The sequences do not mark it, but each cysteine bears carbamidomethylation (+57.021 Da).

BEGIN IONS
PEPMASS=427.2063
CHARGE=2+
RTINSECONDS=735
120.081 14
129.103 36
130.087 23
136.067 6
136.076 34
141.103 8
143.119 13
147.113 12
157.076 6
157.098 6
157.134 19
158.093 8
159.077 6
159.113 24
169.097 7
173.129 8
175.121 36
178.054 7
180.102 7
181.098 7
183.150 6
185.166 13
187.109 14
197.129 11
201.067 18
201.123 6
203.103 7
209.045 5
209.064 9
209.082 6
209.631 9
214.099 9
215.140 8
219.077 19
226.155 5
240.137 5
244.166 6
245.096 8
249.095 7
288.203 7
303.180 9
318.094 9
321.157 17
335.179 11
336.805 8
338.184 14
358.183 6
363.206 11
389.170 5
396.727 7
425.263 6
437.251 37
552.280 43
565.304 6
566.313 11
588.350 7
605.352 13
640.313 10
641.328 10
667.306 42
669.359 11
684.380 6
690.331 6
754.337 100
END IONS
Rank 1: VSDDVYR
Confidence: almost certain
Alternative assignments: none
PTMs: none; Formula: C36H56N10O14; Intensity explained: 44%; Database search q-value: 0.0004; From protein: Carnitine O-acetyltransferase (Crat, P47934); Protein positions: 295-301; Taxon: Mus musculus
Peak identities: 175.121 -> y1 +R; 338.184 -> y2 +Y; 437.251 -> y3 +V; 552.280 -> y4 +D; 667.306 -> y5 +D; 754.337 -> y6 +S; 187.109 -> b2 +VS; 158.093 -> y1-17; 321.157 -> y2-17; 169.097 -> b2-18; 159.113 -> a2; 318.094 -> int SDD; 136.076 -> imm Y

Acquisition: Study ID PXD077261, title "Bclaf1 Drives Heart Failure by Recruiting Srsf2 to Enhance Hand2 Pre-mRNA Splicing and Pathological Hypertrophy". The sample analysed here came from Mus musculus. The sample: extract: gel band, in-gel tryptic digest. The sample was digested using trypsin. Tandem mass spectra were obtained on Q Exactive by means of HCD fragmentation.